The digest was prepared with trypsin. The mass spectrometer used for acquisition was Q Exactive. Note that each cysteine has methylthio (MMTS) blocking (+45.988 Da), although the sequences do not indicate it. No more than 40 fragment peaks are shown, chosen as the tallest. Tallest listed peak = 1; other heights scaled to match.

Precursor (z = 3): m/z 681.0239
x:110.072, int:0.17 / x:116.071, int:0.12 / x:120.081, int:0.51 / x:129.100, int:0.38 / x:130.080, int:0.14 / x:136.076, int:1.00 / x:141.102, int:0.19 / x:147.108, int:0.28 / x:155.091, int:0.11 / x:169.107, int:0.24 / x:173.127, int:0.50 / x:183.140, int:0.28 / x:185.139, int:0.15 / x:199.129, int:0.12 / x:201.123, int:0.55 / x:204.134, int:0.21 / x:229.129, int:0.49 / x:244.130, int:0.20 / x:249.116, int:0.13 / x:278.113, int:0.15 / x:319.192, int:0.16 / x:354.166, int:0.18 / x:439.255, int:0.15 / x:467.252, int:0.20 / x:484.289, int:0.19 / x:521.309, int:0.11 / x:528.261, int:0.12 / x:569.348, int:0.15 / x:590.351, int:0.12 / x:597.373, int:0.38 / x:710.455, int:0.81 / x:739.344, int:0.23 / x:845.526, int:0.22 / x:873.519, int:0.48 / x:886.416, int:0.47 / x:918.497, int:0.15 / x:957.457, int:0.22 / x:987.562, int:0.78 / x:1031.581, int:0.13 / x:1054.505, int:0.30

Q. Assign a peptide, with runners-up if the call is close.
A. VRVELLYNPAFCSLATAK
Est. probability: 0.99

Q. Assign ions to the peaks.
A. 590.351 y6; 739.344 y7; 886.416 y8; 957.457 y9; 1054.505 y10; 484.289 b4; 597.373 b5; 710.455 b6; 873.519 b7; 987.562 b8; 201.123 y2-NH3; 120.081 b2-NH3^2; 845.526 a7; 244.130 internal ATA; 278.113 internal YN; 136.076 imm Y

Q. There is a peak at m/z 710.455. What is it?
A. The signal at m/z 710.455 is annotated b6: the first 6 residues (VRVELL), charge 1+.

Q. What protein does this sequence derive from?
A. Complement C3 (C3, Q2UVX4, Bos taurus), residues 861 to 878.

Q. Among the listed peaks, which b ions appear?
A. b4, b5, b6, b7 and b8.

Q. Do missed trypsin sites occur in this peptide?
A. 1; cleavage was missed after R2.